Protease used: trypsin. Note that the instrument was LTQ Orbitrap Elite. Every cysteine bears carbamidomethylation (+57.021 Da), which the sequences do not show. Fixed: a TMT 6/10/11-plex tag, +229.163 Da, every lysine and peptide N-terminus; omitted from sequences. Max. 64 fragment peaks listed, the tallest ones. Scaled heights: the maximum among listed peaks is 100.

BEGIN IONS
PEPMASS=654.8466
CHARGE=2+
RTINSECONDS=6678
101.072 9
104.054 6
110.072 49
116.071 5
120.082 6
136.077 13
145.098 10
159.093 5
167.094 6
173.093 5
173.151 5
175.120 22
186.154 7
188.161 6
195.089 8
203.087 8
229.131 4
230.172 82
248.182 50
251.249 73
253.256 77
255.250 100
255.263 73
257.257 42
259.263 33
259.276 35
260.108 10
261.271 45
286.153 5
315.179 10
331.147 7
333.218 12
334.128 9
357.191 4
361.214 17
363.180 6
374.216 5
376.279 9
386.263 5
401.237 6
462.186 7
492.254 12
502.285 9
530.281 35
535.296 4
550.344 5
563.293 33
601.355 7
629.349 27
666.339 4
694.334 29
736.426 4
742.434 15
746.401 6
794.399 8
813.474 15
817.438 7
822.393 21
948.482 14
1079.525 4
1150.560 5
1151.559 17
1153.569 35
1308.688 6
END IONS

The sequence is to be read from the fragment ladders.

The precursor sits at m/z 654.8466 with charge 2+, so the neutral mass is 1307.679 Da.

y series read C-terminus first; origin at water plus a proton (19.018):
y1 175.120: +156.102 = R
y(n) 374.216: +199.096 = a gap that may be A + Q (this step gives no order)
y(n) 746.401: +372.185 = a stretch of undetermined residues
y(n) 817.438: +71.037 = A
y(n) 948.482: +131.044 = M
From the end of the y ladder to the whole peptide (MH+): 360.20 = M with the terminal +229.16

b series, read from the N-terminus, starting from a proton (1.007):
b1 361.214: +360.207 = M with the terminal +229.16
b2 492.254: +131.040 = M
b3 563.293: +71.039 = A
b4 694.334: +131.041 = M
b5 822.393: +128.059 = Q

Between the cleavages of b 822.393 and y 374.216, by the precursor mass: 113.08 = L/I

These steps get as far as MMAMQL{199.096}R, leaving the gaps open. Leu and Ile weigh the same, so both are written L.

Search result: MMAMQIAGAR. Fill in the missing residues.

199.096 Da is AGA, whose residues add up to 199.096.
Whole peptide: calculated 1307.672 Da, measured 1307.679.

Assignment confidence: very high, 99%
Interpreted peaks:
- 101.072: imm(Q)
- 104.054: imm(M)
- 175.120: y1
- 229.131: y2-NH3
- 230.172: cleaved tag
- 286.153: y3-NH3
- 333.218: a1
- 357.191: y4-NH3
- 361.214: b1
- 374.216: y4
- 492.254: b2
- 535.296: a3
- 563.293: b3
- 666.339: a4
- 694.334: b4
- 746.401: y7
- 794.399: a5
- 817.438: y8
- 822.393: b5
- 948.482: y9
- 1308.688: parent